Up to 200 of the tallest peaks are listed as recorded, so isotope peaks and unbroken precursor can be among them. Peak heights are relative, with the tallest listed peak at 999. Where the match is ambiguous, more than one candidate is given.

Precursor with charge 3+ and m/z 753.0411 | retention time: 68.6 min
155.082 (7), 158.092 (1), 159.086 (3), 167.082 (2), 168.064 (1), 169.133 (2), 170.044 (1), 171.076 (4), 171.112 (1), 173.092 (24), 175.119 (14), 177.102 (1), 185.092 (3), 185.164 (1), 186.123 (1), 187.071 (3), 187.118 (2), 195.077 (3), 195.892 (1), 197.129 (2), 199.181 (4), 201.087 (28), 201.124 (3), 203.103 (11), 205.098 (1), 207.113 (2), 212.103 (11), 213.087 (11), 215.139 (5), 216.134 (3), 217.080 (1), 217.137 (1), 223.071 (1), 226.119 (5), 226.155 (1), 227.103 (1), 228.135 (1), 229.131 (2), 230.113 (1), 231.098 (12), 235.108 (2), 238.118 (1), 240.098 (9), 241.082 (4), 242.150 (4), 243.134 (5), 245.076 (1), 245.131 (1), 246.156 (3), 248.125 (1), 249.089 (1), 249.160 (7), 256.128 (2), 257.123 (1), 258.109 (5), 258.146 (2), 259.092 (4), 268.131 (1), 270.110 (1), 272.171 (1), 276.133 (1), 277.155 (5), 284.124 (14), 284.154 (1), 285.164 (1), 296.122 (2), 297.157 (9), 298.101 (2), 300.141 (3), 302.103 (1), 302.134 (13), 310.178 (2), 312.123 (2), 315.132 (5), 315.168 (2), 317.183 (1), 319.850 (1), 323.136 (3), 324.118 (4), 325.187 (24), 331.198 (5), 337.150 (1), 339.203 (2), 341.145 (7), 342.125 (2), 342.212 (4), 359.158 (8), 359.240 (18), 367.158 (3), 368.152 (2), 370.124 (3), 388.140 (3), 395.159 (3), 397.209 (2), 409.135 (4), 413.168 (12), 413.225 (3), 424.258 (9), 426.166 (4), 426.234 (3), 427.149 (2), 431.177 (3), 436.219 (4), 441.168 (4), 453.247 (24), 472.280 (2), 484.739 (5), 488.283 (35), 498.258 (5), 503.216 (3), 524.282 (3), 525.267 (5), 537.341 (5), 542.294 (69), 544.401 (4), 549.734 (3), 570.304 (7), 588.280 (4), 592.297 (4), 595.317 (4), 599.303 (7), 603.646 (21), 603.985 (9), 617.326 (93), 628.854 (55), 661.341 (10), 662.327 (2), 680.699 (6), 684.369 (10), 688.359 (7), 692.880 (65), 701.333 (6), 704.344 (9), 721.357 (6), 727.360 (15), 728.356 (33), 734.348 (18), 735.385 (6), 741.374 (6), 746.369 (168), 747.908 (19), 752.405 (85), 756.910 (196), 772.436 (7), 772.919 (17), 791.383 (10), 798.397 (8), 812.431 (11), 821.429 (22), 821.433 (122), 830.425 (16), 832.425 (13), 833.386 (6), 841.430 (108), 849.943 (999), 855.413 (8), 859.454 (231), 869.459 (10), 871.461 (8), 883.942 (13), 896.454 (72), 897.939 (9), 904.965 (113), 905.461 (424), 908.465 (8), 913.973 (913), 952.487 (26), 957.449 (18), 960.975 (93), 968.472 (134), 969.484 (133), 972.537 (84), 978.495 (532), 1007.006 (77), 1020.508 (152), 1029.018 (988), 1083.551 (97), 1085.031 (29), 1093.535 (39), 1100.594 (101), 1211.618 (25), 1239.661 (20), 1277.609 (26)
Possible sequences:
1. AETEQGEQQRQLLEEELAR 0.99
Chemical formula: C92H153N29O37 | Monoisotopic mass: 2256.0982 Da | Error: +1.4 ppm | Share of listed intensity explained: 80% | Bonds covered: 18 of 18 | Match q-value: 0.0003 | Measured neutral mass: 2256.101 Da | Stretches of unproven order: none
Ion assignments:
- y1-NH3, 158.092
- a2, 173.092
- y1, 175.119
- int(GE), 187.071
- b2, 201.087
- int(ET-CO), 203.103
- int(ET-H2O), 213.087
- int(LE-CO), 215.139
- y2-NH3, 229.131
- int(EQ-CO), 230.113
- int(ET), 231.098
- int(EQ-H2O), 240.098
- int(EE-H2O), 241.082
- int(QL), 242.150
- int(LE), 243.134
- y2, 246.156
- int(QQ), 257.123
- int(EQ), 258.109
- int(EE), 259.092
- b3-H2O, 284.124
- b3, 302.134
- int(EQG), 315.132
- int(TEQ-H2O), 341.145
- y3-NH3, 342.212
- int(TEQ), 359.158
- y3, 359.240
- b4-H2O, 413.168
- int(QQR), 413.225
- b4, 431.177
- y4, 488.283
- y9-NH3++, 542.294
- y5, 617.326
- y10++, 628.854
- y11-NH3++, 684.369
- y11++, 692.880
- y6-H2O, 728.356
- y6, 746.369
- y12-H2O++, 747.908
- y12++, 756.910
- y13-H2O++, 812.431
- y13++, 821.433
- y14++, 849.943
- y7, 859.454
- y15-H2O++, 904.965
- y15-NH3++, 905.461
- y15++, 913.973
- y8, 972.537
- y16++, 978.495
- y17-NH3++, 1020.508
- y17++, 1029.018
- y18-NH3++, 1085.031
- y18++, 1093.535
- y9, 1100.594
- y10-NH3, 1239.661

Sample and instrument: Sample: Mus musculus. Recorded for this sample: strain: CBB6F1; material: mandible (dentary); genotype: wild type; treatment: post-mortem at 21 °C; time: 24 h post-mortem. Enzymatic digestion was performed using trypsin. Instrument | Q Exactive.